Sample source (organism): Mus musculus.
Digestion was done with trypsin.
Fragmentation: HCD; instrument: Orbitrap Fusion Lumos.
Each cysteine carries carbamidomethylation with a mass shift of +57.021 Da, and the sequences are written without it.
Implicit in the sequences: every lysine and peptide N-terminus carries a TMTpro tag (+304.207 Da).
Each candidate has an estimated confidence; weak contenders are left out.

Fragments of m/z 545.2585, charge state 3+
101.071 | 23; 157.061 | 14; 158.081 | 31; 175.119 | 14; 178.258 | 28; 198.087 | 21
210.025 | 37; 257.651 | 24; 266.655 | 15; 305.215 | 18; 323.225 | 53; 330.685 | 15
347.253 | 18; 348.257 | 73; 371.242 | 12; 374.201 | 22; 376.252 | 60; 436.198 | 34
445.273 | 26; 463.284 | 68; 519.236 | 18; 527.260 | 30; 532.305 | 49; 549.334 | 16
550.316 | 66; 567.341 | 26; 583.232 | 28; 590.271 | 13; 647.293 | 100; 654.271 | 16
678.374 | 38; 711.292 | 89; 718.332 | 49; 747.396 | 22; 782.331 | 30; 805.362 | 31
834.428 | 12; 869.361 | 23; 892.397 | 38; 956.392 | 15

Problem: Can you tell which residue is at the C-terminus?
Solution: R (arginine).

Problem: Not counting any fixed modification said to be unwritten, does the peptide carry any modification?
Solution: Yes - oxidation on M10.

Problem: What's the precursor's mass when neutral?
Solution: Multiplying (m/z − 1.00728) by 3 gives a neutral mass of 1632.754 Da.

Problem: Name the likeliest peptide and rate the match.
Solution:
- ASSQSSAGAM[Oxidation]TCR	firm

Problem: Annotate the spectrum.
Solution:
y(6)-CH4SO 647.293
y(6) 711.292
a(1) 348.257
b(2) 463.284
b(3) 550.316
b(1) 376.252
y(7)-CH4SO 718.332
b(3)-H2O 532.305
y(9)-CH4SO 892.397
b(4) 678.374
y(3) 436.198
y(8)-CH4SO 805.362
y(7) 782.331
y(4) 583.232
b(2)-H2O 445.273
y(8) 869.361
Imm-Q 101.071
b(5)-H2O 747.396
whole tag 305.215
y(4)-CH4SO 519.236
y(5) 654.271
y(9) 956.392
y(1) 175.119
y(5)-CH4SO 590.271
b(6)-H2O 834.428

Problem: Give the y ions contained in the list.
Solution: y1, y3, y4, y5, y6, y7, y8 and y9.